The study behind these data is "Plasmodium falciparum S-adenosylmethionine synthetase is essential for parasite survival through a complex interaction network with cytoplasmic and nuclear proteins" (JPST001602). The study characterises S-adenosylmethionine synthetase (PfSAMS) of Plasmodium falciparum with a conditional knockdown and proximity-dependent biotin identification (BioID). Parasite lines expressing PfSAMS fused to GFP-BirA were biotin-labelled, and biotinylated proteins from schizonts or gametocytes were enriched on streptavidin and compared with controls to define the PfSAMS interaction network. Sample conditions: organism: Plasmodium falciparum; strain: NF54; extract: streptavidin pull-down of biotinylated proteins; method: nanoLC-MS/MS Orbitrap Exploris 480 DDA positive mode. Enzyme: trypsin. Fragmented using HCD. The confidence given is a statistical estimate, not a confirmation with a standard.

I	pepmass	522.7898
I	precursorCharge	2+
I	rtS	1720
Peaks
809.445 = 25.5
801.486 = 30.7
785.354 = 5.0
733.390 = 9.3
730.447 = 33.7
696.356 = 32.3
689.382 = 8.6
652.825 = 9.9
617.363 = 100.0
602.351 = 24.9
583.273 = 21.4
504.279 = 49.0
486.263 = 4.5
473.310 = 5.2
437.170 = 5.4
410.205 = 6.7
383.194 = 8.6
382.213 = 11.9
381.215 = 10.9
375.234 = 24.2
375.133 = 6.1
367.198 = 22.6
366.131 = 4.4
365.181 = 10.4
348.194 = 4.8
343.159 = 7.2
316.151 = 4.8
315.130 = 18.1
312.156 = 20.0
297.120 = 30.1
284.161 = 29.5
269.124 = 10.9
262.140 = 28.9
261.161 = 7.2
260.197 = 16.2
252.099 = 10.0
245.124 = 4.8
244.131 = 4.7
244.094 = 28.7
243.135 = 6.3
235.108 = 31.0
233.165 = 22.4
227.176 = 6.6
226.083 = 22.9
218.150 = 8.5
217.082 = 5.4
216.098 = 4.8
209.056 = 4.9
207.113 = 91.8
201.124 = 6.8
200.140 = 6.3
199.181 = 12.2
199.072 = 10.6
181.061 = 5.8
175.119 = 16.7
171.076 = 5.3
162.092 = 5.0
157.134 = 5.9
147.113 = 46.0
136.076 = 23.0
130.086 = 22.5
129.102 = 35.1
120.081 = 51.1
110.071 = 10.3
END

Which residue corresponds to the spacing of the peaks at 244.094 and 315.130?
A difference of 71.036 is observed; it matches alanine (A), residue mass 71.037.

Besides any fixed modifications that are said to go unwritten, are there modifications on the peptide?
No, there is none to report.

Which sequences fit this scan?
ENALLELSR [confident]

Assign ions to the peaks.
y1 at 175.119, a2 at 216.098, b2-H2O at 226.083, b2 at 244.094, y4-NH3^2 at 244.131, y2-NH3 at 245.124, b3-H2O at 297.120, b3 at 315.130, y3 at 375.234, b4-H2O at 410.205, y4-H2O at 486.263, y4 at 504.279, y5 at 617.363, y6 at 730.447, y7 at 801.486

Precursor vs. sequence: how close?
Using the theoretical m/z of 522.7878, one obtains an error of +3.8 ppm.